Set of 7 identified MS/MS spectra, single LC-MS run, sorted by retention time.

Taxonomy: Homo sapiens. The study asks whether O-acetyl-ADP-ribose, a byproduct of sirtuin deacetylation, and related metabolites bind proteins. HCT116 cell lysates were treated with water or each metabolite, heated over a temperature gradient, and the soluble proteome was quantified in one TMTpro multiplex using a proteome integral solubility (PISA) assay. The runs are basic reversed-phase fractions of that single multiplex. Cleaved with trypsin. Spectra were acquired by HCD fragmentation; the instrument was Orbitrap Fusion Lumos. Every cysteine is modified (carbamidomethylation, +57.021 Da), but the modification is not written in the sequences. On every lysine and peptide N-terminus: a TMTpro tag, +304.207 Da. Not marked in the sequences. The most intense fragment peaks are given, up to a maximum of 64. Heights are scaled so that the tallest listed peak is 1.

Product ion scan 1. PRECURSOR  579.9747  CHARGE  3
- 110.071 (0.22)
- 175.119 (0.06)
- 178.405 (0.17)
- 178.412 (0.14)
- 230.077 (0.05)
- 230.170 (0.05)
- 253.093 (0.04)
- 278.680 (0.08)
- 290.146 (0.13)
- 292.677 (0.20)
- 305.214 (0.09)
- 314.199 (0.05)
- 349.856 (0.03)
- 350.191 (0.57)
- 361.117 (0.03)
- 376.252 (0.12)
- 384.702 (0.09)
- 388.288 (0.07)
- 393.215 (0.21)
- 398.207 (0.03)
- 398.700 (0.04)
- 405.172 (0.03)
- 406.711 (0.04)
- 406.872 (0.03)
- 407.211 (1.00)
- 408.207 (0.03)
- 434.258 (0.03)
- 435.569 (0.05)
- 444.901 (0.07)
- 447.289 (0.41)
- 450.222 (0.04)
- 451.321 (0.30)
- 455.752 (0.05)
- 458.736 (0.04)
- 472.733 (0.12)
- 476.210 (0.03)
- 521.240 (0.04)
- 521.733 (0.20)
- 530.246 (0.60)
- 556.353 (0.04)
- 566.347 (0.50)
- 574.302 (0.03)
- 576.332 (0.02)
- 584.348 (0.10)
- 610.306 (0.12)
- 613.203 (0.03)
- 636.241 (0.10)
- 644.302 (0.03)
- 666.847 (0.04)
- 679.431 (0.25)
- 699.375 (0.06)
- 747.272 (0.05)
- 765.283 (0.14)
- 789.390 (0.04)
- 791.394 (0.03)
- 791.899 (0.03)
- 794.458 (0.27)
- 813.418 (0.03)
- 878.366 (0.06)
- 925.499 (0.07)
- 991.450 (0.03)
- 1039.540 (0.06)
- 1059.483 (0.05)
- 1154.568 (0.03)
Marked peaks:
- y1 +K, 451.321
- y2 +D, 566.347
- y3 +I, 679.431
- y4 +D, 794.458
- y5 +M, 925.499
- y6 +N, 1039.540
- y7 +D, 1154.568
- b1 +A, 376.252
- b2 +A, 447.289
- b3 +H, 584.348
- b3++, 292.677
- b4 +D, 699.375
- b4++, 350.191
- b5 +N, 813.418
- b5++, 407.211
- b6++ +M, 472.733
- b7 +D, 1059.483
- b7++, 530.246
- b9++ +ID, 644.302
- b5-H2O++, 398.207
- b5-NH3++, 398.700
- b7-H2O++, 521.240
- b7-NH3++, 521.733
- a3, 556.353
- parent-NH3+++, 574.302
- int. DN, 230.077
- int. HD, 253.093
- int. DNM, 361.117
- H immonium, 110.071
- cleaved tag, 305.214
Ranking:
- AAHDNMDIDK (prob. 99%)

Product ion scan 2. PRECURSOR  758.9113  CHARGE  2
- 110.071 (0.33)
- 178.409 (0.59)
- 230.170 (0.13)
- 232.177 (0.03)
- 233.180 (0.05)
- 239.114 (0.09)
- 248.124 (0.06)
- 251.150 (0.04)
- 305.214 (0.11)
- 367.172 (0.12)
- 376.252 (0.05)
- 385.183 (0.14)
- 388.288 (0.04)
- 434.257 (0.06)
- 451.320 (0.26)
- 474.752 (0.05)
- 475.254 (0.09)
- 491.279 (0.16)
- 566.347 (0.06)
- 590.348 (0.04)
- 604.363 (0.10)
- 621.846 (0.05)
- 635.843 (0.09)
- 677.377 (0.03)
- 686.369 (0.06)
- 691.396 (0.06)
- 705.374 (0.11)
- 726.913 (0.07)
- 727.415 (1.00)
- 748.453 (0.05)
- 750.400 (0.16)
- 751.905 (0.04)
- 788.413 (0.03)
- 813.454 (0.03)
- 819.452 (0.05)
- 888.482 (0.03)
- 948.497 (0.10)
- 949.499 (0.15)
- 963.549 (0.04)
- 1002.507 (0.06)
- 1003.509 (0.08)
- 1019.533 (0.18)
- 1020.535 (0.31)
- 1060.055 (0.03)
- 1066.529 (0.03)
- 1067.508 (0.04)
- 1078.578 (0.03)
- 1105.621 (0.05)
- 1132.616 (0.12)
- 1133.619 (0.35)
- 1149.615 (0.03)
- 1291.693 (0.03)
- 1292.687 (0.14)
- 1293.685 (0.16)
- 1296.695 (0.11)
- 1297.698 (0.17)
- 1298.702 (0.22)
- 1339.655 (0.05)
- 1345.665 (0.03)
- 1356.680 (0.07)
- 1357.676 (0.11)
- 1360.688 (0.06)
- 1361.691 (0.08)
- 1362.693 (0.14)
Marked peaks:
- y1 +K, 451.320
- y2 +D, 566.347
- b1 +A, 376.252
- b2 +D, 491.279
- b3 +V, 590.348
- b4 +D, 705.374
- y4-CH4SO, 748.453
- b5-CH4SO, 788.413
- b7-CH4SO, 1002.507
- a4, 677.377
- parent-CH4SO++, 726.913
- parent-NH3++, 750.400
- cleaved tag, 305.214
Ranking:
- ADVDM(ox)VDK (prob. 90%)

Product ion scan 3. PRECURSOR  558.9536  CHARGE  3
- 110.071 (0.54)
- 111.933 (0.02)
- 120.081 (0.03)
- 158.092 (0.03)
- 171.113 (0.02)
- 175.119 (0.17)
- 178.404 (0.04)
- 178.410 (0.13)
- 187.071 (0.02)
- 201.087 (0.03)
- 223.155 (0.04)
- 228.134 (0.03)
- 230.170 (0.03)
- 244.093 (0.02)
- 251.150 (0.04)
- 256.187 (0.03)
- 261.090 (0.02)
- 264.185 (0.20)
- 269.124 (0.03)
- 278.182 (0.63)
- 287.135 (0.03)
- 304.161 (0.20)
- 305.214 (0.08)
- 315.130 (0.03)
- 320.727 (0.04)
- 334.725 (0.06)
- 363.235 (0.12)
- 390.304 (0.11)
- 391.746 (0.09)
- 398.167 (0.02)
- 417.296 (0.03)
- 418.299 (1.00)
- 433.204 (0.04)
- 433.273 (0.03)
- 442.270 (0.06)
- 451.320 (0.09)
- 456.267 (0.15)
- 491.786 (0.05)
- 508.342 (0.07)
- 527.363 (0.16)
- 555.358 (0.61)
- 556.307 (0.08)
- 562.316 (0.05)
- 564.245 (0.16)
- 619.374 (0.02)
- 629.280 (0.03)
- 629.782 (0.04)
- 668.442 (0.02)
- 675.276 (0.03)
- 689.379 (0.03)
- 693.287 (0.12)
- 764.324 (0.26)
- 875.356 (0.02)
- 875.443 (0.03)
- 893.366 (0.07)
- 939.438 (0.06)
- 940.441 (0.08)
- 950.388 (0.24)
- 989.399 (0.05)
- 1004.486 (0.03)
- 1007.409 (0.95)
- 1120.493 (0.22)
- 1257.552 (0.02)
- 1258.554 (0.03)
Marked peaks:
- y1 +R, 175.119
- y2 +E, 304.161
- y3 +E, 433.204
- y4 +M, 564.245
- y5 +E, 693.287
- y6 +A, 764.324
- y7 +E, 893.366
- y8 +G, 950.388
- y9 +G, 1007.409
- y10 +L, 1120.493
- y11 +H, 1257.552
- y11++, 629.280
- b1 +L, 418.299
- b2 +H, 555.358
- b2++, 278.182
- b3 +L, 668.442
- b3++, 334.725
- b4++ +G, 363.235
- b5++ +G, 391.746
- b6++ +E, 456.267
- b7++ +A, 491.786
- b8++ +E, 556.307
- y1-NH3, 158.092
- y2-NH3, 287.135
- y5-H2O, 675.276
- y7-H2O, 875.356
- y9-H2O, 989.399
- a1, 390.304
- a2, 527.363
- int. LG, 171.113
- int. GE, 187.071
- int. EA, 201.087
- int. HL-CO, 223.155
- int. LGG, 228.134
- int. GGE, 244.093
- int. HL, 251.150
- int. EM, 261.090
- int. GGEA, 315.130
- H immonium, 110.071
- cleaved tag, 305.214
- y11++ iso1, 629.782
- y11 iso1, 1258.554
Ranking:
- LHLGGEAEMEER (prob. 99%)

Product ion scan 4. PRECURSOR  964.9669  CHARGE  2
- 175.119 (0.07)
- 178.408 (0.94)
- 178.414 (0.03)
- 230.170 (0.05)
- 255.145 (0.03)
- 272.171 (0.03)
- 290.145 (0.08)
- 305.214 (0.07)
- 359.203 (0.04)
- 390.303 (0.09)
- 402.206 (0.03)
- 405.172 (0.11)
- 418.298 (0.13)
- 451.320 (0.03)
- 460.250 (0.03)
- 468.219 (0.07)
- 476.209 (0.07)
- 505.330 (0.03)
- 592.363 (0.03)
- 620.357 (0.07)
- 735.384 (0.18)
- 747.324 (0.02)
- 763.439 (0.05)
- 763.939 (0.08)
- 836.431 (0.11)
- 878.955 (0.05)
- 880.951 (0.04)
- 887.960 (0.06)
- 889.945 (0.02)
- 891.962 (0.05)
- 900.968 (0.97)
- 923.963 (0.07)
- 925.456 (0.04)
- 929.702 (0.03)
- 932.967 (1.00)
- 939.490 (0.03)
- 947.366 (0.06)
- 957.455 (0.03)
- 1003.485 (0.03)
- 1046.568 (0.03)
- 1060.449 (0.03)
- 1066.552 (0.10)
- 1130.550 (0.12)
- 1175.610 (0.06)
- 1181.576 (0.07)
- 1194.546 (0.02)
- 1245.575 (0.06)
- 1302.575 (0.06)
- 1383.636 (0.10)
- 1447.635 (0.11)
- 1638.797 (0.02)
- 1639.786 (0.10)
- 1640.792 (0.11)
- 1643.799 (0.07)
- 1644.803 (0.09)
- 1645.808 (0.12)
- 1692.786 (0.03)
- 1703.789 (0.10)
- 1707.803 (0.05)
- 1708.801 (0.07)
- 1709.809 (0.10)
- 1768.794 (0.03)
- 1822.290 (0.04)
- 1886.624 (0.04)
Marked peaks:
- y1 +R, 175.119
- y2 +P, 272.171
- y3 +S, 359.203
- y4 +T, 460.250
- y10, 1194.546
- b1 +I, 418.298
- b2 +S, 505.330
- b3 +D, 620.357
- b4 +D, 735.384
- b5 +T, 836.431
- b7 +PL, 1046.568
- b8 +E, 1175.610
- y2-NH3, 255.145
- y10-CH4SO, 1130.550
- y11-CH4SO, 1245.575
- y13-CH4SO, 1447.635
- a1, 390.303
- a3, 592.363
- parent-CH4SO++, 932.967
- cleaved tag, 305.214
Ranking:
- ISDDTPLEM(ox)M(ox)TSPR (prob. 90%)

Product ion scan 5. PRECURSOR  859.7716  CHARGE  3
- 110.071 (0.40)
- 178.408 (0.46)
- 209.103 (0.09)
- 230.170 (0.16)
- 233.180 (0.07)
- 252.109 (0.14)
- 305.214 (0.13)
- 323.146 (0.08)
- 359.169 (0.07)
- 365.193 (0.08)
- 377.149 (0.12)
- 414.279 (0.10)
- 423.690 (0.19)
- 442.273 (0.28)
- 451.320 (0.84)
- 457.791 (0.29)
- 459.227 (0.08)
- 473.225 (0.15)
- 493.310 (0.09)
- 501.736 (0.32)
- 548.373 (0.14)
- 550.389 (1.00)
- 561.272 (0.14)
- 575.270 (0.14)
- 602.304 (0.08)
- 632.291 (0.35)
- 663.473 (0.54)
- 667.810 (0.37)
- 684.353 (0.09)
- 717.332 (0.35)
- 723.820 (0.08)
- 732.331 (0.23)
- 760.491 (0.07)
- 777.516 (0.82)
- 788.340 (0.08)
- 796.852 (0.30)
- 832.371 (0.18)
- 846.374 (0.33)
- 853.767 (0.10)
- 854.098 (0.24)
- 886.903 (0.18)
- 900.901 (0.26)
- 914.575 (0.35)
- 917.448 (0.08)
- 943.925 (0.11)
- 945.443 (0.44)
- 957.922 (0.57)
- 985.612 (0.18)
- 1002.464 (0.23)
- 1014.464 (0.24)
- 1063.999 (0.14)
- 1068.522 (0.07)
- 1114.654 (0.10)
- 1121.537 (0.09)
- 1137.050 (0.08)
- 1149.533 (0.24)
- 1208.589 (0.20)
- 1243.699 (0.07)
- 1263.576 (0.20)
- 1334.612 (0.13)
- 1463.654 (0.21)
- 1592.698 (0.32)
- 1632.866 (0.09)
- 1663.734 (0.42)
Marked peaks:
- y1 +K, 451.320
- y2 +V, 550.389
- y3 +I, 663.473
- y4 +N, 777.516
- y5 +H, 914.575
- y5++, 457.791
- y6 +A, 985.612
- y6++, 493.310
- y7 +E, 1114.654
- y8 +E, 1243.699
- y12, 1632.866
- y16++, 1068.522
- b1 +H, 442.273
- b2 +C, 602.304
- b3 +D, 717.332
- b3++, 359.169
- b4 +E, 846.374
- b4++, 423.690
- b5 +V, 945.443
- b5++, 473.225
- b6 +G, 1002.464
- b6++, 501.736
- b7 +F, 1149.533
- b7++, 575.270
- b8 +N, 1263.576
- b8++, 632.291
- b9 +A, 1334.612
- b9++, 667.810
- b10 +E, 1463.654
- b10++, 732.331
- b11 +E, 1592.698
- b11++, 796.852
- b12 +A, 1663.734
- b12++, 832.371
- b13++ +H, 900.901
- b14++ +N, 957.922
- b15++ +I, 1014.464
- b16++ +V, 1063.999
- y4-NH3, 760.491
- b10-NH3++, 723.820
- b11-NH3++, 788.340
- a1, 414.279
- a5, 917.448
- a7, 1121.537
- parent-H2O+++, 853.767
- parent-NH3+++, 854.098
- int. AH, 209.103
- int. HN, 252.109
- int. AHN, 323.146
- int. HNI, 365.193
- H immonium, 110.071
- cleaved tag, 305.214
Ranking:
- HCDEVGFNAEEAHNIVK (prob. 99%)

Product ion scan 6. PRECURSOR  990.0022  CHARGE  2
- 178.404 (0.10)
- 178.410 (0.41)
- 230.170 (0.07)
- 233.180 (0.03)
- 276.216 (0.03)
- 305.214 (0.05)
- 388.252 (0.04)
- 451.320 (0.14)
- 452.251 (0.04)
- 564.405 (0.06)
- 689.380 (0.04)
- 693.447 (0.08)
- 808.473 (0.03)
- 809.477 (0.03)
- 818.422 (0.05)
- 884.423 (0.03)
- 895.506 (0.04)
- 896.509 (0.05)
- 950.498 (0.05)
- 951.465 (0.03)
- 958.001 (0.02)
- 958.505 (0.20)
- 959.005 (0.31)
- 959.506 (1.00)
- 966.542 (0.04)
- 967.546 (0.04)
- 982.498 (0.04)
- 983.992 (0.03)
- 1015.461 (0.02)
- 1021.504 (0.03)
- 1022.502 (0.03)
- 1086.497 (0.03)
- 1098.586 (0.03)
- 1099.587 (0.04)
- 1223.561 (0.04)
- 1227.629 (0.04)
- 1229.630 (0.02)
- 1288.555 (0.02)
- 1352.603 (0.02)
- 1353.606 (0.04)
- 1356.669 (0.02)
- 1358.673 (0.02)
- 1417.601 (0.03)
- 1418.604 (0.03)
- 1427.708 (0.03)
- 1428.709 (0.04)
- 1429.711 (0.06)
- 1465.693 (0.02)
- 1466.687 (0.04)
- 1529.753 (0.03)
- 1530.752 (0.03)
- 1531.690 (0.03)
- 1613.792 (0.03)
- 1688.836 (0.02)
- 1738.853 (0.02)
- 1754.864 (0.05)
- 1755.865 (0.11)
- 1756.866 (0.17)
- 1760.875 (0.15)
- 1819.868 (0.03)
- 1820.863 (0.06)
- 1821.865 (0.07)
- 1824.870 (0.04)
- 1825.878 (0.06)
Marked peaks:
- y1 +K, 451.320
- y2 +L, 564.405
- y3 +E, 693.447
- y4 +D, 808.473
- y5 +S, 895.506
- y6 +A, 966.542
- b1 +M(ox), 452.251
- b4-CH4SO, 689.380
- b5-CH4SO, 818.422
- parent-CH4SO++, 958.001
- cleaved tag, 305.214
- y4 iso1, 809.477
- y5 iso1, 896.509
- y6 iso1, 967.546
Ranking:
- M(ox)TAEEMASDELK (prob. 85%)

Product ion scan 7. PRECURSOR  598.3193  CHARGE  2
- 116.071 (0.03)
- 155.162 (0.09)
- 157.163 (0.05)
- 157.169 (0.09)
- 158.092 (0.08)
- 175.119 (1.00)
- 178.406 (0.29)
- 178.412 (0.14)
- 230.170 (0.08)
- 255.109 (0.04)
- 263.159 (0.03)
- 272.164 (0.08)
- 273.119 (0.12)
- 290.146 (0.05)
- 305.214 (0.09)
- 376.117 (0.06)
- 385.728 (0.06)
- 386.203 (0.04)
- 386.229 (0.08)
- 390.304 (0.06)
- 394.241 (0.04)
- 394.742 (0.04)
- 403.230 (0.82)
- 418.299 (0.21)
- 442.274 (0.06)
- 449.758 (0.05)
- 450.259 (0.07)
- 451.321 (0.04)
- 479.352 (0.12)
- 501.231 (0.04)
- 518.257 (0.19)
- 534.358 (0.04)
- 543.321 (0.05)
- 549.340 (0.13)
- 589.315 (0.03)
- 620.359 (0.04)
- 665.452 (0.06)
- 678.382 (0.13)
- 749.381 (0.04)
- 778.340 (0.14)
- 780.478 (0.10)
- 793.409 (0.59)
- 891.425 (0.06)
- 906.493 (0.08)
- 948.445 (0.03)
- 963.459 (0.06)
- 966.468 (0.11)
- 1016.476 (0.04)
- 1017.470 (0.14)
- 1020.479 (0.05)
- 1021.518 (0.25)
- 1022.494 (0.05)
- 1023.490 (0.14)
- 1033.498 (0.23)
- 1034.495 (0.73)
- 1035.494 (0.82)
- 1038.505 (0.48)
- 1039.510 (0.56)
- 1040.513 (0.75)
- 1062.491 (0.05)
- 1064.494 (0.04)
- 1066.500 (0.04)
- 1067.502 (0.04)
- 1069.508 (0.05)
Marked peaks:
- y1 +R, 175.119
- y2 +D, 290.146
- y3 +L, 403.230
- y4 +D, 518.257
- y6 +ME, 778.340
- b1 +L, 418.299
- b2 +M, 549.340
- b3 +E, 678.382
- b4 +D, 793.409
- b5 +L, 906.493
- b6 +D, 1021.518
- y1-NH3, 158.092
- y2-NH3, 273.119
- y3-NH3, 386.203
- y4-NH3, 501.231
- a1, 390.304
- parent-H2O++, 589.315
- int. MED, 376.117
- cleaved tag, 305.214
Ranking:
- LMEDLDR (prob. 99%)